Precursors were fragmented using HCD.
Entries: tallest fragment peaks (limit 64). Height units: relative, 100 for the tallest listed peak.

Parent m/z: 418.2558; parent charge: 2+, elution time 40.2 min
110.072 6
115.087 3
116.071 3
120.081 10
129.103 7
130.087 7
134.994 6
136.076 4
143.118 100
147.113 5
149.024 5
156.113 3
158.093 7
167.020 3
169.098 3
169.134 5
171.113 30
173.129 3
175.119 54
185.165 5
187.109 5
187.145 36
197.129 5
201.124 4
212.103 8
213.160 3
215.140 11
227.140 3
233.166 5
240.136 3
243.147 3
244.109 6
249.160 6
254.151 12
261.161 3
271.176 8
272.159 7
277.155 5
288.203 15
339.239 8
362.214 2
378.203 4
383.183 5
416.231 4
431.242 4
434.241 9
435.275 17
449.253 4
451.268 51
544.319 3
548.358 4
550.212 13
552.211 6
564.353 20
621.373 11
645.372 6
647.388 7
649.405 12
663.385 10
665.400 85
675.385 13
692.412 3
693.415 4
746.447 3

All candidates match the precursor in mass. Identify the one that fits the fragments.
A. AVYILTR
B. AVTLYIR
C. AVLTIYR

Answer B: AVTLYIR. The matched b and y ions number 3 for A, 7 for B and 4 for C.

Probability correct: 90%
Alternatives: AVTLYLR (confidence 5%)
Annotation, taking the likeliest candidate:
  143.118 a2
  665.400 y5
  175.119 y1
  451.268 y3
  187.145 int. TL-CO
  171.113 b2
  564.353 y4
  288.203 y2
  254.151 b3-H2O
  215.140 int. TL
  434.241 y3-NH3
  271.176 y2-NH3
  158.093 y1-NH3
  272.159 b3
  647.388 y5-H2O
  249.160 int. LY-CO
  197.129 int. TL-H2O
  277.155 int. LY
  378.203 int. TLY
  136.076 immonium Y
  201.124 int. VT
  173.129 int. VT-CO